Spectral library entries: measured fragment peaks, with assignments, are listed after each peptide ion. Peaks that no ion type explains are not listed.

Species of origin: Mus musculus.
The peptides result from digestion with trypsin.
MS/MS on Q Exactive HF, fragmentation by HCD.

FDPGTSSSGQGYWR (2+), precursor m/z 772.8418
120.081;1.000 = F immonium
127.087;0.258 = int(PG-CO)
136.076;0.667 = Y immonium
155.082;0.741 = int(PG)
159.091;0.227 = W immonium
171.076;0.224 = int(TS-H2O)
175.119;0.963 = y1
189.087;0.193 = int(TS)
213.087;0.185 = int(DP)
235.107;0.297 = a2
238.119;0.271 = int(PGT-H2O)
256.129;0.534 = int(PGT)
343.161;0.219 = int(PGTS)
581.280;0.294 = y4
632.789;0.632 = y12-H2O^2+
641.792;0.741 = y12^2+
766.366;0.369 = y6
853.394;0.618 = y7
940.423;0.529 = y8
1027.454;0.690 = y9
1128.510;0.214 = y10
1185.531;0.402 = y11
1282.584;0.249 = y12
Posterior probability: 99%

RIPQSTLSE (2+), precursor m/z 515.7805
130.050;0.301 = y1-H2O
148.060;0.572 = y1
217.082;1.000 = y2-H2O
235.094;0.760 = y2
270.192;0.251 = b2
665.373;0.253 = b6-H2O
683.385;0.407 = b6
768.475;0.449 = a7
796.474;0.301 = b7
Posterior probability: 99%